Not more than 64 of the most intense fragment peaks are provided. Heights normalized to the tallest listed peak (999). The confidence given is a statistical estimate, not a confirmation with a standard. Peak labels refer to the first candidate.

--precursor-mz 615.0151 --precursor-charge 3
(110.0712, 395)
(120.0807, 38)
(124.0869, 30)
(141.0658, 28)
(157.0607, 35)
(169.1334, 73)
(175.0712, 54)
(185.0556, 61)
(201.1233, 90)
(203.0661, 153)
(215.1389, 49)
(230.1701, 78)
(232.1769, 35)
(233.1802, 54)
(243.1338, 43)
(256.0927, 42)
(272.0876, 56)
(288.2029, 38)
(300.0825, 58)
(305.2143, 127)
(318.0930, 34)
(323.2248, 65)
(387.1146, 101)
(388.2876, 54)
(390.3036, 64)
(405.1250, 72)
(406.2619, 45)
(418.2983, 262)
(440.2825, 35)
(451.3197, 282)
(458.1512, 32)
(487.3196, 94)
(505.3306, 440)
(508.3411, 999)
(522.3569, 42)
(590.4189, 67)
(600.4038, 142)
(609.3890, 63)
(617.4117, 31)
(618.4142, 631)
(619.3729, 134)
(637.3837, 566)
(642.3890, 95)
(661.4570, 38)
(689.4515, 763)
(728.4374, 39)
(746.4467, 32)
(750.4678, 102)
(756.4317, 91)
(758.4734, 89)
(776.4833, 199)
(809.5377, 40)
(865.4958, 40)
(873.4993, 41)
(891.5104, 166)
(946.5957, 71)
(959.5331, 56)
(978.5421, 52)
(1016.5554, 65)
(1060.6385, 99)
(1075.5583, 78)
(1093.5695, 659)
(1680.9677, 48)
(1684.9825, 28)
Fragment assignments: y1 +K[TMTpro] at 451.32, y2 +G at 508.34, y3 +E at 637.38, y4 +L at 750.47, y5 +D at 865.50, b1 +[TMTpro]-I at 418.30, b2 +S at 505.33, b3 +L at 618.41, b4 +A at 689.45, b5 +S at 776.48, b6 +D at 891.51, b7 +S at 978.54, b8 +D at 1093.57, y3-H2O at 619.37, b2-H2O at 487.32, b3-H2O at 600.40, b5-H2O at 758.47, b6-H2O at 873.50, b8-H2O at 1075.56, a1 at 390.30, a3 at 590.42, a4 at 661.46, internal-SD-CO at 175.07, internal-SD-H2O at 185.06, internal-SL at 201.12, internal-SD at 203.07, internal-LE-CO at 215.14, internal-LE at 243.13, internal-DSD-H2O at 300.08, internal-DSD at 318.09, internal-SDSD at 405.13, intact tag at 305.21
Shortlist:
1. [TMTpro]-ISLASDSDLEGK[TMTpro] | 0.99
Mods: a TMTpro tag on the N-terminus and a TMTpro tag on K12 | Monoisotopic mass: 1842.0232 Da | Explained intensity: 77% | Protein: Chloride channel protein 2 (Clcn2, P35525) | Location: 763-774 | Protein's organism: Rattus norvegicus

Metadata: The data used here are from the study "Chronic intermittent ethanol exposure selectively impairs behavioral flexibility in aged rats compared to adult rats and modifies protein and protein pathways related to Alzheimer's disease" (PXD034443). Organism of origin: Rattus norvegicus. Experimental condition: material: hippocampus; time: aged (70 weeks old at start); tmt mix: ethanol gavage and water gavage rats; fraction: 24. The digest was prepared with trypsin. These spectra were measured on Q Exactive HF.